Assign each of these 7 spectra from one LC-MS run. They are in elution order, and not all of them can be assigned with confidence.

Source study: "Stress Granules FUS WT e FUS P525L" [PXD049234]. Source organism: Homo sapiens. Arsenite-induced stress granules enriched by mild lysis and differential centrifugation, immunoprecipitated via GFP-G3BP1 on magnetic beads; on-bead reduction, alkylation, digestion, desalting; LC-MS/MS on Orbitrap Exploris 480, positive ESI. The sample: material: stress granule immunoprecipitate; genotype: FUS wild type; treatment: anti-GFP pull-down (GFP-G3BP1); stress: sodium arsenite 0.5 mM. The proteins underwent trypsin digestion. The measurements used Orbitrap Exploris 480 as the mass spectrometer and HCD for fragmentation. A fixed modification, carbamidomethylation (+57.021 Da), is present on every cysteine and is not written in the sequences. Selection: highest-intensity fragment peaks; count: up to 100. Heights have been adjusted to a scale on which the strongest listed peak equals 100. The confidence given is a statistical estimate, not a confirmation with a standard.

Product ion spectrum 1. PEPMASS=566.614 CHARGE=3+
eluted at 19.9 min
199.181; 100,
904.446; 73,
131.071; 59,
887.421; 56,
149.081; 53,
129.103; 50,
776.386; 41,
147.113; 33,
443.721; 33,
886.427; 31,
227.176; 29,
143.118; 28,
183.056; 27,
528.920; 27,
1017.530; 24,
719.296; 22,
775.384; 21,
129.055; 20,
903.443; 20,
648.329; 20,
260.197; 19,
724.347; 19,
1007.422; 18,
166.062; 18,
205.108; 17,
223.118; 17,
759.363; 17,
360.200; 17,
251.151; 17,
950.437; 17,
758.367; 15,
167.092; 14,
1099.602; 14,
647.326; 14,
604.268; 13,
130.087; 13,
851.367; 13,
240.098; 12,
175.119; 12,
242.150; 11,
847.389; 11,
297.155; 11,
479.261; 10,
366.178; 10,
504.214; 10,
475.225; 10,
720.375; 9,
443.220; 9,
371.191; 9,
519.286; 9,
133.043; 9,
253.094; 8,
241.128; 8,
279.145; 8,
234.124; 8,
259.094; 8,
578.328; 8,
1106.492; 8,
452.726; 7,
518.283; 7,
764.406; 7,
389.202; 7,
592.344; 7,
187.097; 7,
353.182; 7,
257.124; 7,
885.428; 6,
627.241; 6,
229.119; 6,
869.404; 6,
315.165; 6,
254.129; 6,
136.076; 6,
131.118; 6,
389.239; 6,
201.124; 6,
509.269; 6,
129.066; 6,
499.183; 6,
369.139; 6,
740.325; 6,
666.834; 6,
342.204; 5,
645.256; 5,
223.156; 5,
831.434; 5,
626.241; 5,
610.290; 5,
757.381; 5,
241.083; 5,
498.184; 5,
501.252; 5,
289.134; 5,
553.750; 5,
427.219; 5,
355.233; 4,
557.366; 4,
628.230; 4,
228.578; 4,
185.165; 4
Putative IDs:
1) IHDLLVCKDEN(deam)GQR (strong)
Elemental formula: C70H116N22O25S
Share of listed intensity explained: 16%
Protein match: Kinesin-like protein KIF14 (KIF14, Q15058)
Order taken from the database: G12-Q13
Peak assignments: imm. C(cam) (133.043), y1+ (175.119), a2+ (223.156), b2+ (251.151), y3+ (360.200), b3+ (366.178), y4+ (475.225), b4+ (479.261), y8++ (504.214), y13+++ (528.920), y9++ (553.750), b5+ (592.344), y5+ (604.268), y10++ (610.290), y11++ (666.834), y6+ (719.296), y12++ (724.347), y7+ (847.389), y8+ (1007.422), y9+ (1106.492)

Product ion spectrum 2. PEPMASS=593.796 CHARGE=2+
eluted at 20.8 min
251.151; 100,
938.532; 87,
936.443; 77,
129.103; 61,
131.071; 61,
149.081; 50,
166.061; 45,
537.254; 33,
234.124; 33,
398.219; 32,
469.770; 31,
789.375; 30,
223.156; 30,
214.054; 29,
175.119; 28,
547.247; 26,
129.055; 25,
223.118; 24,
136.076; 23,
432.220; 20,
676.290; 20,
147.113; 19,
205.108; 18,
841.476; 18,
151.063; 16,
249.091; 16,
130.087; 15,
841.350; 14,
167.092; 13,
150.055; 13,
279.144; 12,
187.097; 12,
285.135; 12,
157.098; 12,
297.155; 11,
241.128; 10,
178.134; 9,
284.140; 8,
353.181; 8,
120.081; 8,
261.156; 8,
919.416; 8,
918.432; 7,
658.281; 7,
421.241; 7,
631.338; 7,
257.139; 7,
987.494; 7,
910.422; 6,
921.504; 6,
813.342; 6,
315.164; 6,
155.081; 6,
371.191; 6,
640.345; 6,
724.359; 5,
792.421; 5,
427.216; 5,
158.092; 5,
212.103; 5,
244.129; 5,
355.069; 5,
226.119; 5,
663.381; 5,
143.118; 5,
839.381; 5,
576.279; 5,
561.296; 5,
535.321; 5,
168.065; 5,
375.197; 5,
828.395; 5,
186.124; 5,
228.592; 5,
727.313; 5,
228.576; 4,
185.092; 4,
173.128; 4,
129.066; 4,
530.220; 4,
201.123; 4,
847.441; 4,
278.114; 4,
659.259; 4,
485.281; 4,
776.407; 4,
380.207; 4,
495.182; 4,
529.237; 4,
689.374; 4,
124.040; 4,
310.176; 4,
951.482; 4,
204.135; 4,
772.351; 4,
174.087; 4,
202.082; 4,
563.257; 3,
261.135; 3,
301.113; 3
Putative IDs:
1) LHFLEN(deam)GNNK (very strong)
Elemental formula: C52H79N15O17
Share of listed intensity explained: 38%
Protein match: Kinesin-like protein KIF14 (KIF14, Q15058)
Order taken from the database: none
Peak assignments: imm. F (120.081), y1-H2O+ (129.103), y1-NH3+ (130.087), y1+ (147.113), a2+ (223.156), y2-NH3+ (244.129), b2+ (251.151), y2+ (261.156), y3+ (375.197), b3-H2O+ (380.207), b3+ (398.219), y4+ (432.220), y5-NH3+ (530.220), y9++ (537.254), y5+ (547.247), b5+ (640.345), y6-H2O+ (658.281), y6-NH3+ (659.259), y6+ (676.290), y7-NH3+ (772.351), y7+ (789.375), y8-H2O+ (918.432), y8-NH3+ (919.416), y8+ (936.443)

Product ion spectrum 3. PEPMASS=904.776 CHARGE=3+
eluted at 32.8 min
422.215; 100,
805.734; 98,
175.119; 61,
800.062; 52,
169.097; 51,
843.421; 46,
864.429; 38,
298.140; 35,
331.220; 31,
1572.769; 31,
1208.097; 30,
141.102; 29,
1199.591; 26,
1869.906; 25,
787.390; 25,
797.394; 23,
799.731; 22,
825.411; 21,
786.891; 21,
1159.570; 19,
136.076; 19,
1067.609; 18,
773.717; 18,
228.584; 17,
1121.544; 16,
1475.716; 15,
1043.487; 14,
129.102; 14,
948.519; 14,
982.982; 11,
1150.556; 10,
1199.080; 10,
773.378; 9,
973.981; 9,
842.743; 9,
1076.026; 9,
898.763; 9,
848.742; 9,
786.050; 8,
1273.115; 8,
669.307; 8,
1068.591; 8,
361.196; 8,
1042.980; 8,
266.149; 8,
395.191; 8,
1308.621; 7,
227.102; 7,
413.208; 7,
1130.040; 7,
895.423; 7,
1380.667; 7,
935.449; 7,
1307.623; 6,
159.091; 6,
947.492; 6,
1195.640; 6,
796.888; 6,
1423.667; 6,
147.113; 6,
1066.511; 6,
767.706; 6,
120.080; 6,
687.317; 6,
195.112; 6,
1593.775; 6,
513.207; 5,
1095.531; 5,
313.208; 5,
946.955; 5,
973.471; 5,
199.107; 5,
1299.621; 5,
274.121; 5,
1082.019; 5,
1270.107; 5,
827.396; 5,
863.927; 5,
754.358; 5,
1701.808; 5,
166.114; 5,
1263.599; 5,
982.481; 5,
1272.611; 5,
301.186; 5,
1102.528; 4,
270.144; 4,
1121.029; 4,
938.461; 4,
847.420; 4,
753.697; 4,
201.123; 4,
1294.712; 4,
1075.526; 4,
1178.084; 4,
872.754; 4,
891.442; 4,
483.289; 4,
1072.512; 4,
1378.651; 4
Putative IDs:
1) PAEPPAWAGGARPGPGVWDPNWDRR (strong)
Elemental formula: C123H174N38O33
Share of listed intensity explained: 55%
Protein match: Serine/threonine-protein phosphatase PGAM5, mitochondrial (PGAM5, Q96HS1)
Order taken from the database: P1-A2, P5-A6, A8-D19, P20-D23
Peak assignments: a2+ (141.102), imm. W (159.091), y2++ (166.114), b2+ (169.097), y1+ (175.119), PP internal (195.112), EP-CO internal (199.107), EP internal (227.102), PPA internal (266.149), a3+ (270.144), b3+ (298.140), y2-H2O+ (313.208), y2+ (331.220), b4+ (395.191), y6-H2O++ (413.208), y6++ (422.215), WDPN internal (513.207), PNWDR internal (669.307), y22+++ (805.734), y6-H2O+ (825.411), y6+ (843.421), y23+++ (848.742), b19++ (935.449), y17-NH3++ (938.461), y18-H2O++ (973.471), y18-NH3++ (973.981), y18++ (982.481), y19-H2O++ (1066.511), y19++ (1075.526), y19++ isotope (1076.026), y20-NH3++ (1102.528), y21-H2O++ (1150.556), y21++ (1159.570), y22-H2O++ (1199.080), y22-NH3++ (1199.591), y22++ (1208.097), y23-H2O++ (1263.599), y23++ (1272.611), y23++ isotope (1273.115), y24-NH3++ (1299.621), b19+ (1869.906)

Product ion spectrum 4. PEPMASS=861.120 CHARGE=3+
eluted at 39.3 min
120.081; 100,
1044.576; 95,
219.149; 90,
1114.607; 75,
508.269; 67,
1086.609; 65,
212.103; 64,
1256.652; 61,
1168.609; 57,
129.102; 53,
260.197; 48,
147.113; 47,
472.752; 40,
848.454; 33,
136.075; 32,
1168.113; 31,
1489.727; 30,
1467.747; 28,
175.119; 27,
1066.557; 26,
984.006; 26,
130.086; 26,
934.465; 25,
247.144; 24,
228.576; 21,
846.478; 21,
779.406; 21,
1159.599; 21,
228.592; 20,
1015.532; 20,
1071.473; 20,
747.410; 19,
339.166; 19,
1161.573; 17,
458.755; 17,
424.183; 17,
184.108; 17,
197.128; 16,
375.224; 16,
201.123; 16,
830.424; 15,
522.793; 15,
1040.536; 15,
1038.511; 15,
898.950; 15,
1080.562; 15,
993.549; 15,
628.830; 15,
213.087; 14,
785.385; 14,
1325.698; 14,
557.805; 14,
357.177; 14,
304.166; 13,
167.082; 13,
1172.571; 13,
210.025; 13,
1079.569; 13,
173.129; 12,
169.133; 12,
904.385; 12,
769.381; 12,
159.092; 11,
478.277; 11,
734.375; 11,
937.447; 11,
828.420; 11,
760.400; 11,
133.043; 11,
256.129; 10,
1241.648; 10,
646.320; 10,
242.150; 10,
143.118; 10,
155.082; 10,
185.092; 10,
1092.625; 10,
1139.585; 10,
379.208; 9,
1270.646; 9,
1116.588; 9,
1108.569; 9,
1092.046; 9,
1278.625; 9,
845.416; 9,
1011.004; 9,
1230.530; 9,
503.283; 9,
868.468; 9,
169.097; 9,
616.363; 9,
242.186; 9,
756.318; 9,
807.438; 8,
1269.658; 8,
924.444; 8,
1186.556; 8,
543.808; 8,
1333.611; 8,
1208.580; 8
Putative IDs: unknown

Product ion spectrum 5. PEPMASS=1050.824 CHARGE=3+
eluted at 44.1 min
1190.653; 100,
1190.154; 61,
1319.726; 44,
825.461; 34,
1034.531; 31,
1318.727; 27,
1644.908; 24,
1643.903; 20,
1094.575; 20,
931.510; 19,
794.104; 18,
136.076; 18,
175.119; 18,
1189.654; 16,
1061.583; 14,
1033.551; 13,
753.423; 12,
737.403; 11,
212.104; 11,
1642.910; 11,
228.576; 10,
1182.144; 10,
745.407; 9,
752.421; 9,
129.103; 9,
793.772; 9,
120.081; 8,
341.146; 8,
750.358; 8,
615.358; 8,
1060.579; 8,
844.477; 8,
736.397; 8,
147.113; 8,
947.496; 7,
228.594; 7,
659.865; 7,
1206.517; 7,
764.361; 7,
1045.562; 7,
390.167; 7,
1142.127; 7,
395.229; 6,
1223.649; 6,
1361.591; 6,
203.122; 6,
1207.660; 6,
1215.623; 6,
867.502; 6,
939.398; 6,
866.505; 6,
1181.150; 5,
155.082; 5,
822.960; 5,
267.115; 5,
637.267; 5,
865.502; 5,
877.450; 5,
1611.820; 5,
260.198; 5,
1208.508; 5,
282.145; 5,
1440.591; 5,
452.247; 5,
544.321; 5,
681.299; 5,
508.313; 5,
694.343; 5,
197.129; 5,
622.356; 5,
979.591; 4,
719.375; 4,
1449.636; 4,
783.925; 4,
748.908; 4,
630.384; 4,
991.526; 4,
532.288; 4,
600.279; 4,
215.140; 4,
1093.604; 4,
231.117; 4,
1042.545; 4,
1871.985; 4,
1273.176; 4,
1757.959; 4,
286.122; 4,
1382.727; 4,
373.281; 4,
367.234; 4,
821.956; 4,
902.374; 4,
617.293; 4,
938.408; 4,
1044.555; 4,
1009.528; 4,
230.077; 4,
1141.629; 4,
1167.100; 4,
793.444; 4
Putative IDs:
1) YMN(deam)NITYYFDNVSSTELYSVDQELLK (weak)
2) YMNN(deam)ITYYFDNVSSTELYSVDQELLK (weak)
These differ only in where the modification sits.
Protein match: La-related protein 1 (LARP1, Q6PKG0)
Peak assignments, assuming the first: imm. F (120.081), y1-H2O+ (129.103), imm. Y (136.076), y1+ (147.113), y2+ (260.198), a2+ (267.115), y3+ (373.281), y5+ (630.384), b5+ (637.267), y12++ (719.375), y6+ (745.407), y7+ (844.477), y8+ (931.510), y9+ (1094.575), y10-H2O+ (1189.654), y10+ (1207.660), b11+ (1440.591), y14+ (1611.820)

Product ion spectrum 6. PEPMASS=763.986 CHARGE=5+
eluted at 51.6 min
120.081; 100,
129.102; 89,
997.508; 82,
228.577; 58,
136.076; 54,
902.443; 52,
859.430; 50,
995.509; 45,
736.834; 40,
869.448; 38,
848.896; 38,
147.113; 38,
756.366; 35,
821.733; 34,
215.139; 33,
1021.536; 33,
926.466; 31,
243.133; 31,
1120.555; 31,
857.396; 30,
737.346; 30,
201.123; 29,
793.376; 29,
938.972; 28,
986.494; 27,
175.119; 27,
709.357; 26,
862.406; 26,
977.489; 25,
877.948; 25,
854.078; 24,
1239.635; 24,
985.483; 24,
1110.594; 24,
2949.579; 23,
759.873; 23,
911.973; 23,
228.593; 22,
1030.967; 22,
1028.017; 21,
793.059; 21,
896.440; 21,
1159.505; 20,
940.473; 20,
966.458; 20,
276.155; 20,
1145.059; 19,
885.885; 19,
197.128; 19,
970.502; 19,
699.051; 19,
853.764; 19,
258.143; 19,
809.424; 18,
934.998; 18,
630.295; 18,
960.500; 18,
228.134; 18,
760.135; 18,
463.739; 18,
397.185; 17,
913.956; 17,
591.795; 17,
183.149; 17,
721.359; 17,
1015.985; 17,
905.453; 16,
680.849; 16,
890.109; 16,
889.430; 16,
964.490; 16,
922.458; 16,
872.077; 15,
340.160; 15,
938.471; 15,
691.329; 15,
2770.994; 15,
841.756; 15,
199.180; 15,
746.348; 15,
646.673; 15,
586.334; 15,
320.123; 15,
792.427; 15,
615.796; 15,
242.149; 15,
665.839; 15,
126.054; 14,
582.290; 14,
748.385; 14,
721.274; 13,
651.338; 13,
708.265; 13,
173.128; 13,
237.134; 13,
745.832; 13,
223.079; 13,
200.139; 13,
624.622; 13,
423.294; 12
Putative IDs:
1) DYIHINIGALELSANHN(deam)ILQIVDVCHDVEKDEK (weak)
2) DYIHINIGALELSAN(deam)HNILQIVDVCHDVEKDEK (very weak)
3) DYIHINIGALELSANHNILQIVDVCHDVEKDEK via the M+1 peak (very weak)
Protein match: Probable ATP-dependent RNA helicase DDX5 (DDX5, P17844)
Peak assignments, assuming the first: y1-H2O+ (129.102), imm. Y (136.076), y1+ (147.113), IGA internal (242.149), y2-H2O+ (258.143), y2+ (276.155), b8++ (463.739), y12++ (736.834), b6+ (756.366), y20+++ (793.059), y13++ (793.376), y14-NH3++ (848.896), y14++ (857.396), y7+ (862.406), b7+ (869.448), y15-NH3++ (905.453), y15++ (913.956), b8+ (926.466), b17++ (938.972), y24+++ (940.473), y16++ (970.502), b26+++ (985.483), b18-H2O++ (986.494), b18++ (995.509), b9+ (997.508), y17++ (1028.017), b10+ (1110.594), y19-NH3++ (1145.059), y9+ (1159.505), b11+ (1239.635)

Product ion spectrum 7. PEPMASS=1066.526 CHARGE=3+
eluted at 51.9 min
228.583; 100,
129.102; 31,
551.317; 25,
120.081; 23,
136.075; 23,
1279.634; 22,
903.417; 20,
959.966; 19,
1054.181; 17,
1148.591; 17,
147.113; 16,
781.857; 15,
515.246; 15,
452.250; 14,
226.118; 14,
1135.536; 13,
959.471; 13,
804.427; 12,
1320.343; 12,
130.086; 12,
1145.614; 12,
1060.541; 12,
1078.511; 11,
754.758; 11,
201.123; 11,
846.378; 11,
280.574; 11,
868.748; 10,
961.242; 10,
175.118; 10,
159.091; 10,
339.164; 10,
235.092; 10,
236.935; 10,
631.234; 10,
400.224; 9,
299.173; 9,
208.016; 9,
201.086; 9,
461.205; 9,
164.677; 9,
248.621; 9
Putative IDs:
1) KHEEEGIETQYFAELLMTSGVVLCEGVK via the M+1 peak (strong)
Elemental formula: C140H222N34O47S2
Share of listed intensity explained: 35%
Protein match: CCR4-NOT transcription complex subunit 7 (CNOT7, Q9UIV1)
Order taken from the database: K1-A13, T18-G20, V22-V27
Peak assignments: imm. F (120.081), y1-H2O+ (129.102), y1-NH3+ (130.086), imm. Y (136.075), y1+ (147.113), y8++ (452.250), b13++ (781.857), y7+ (804.427), b14++ (846.378), b16++ (959.471), b16++ isotope (959.966), y11+ (1148.591), y12+ (1279.634)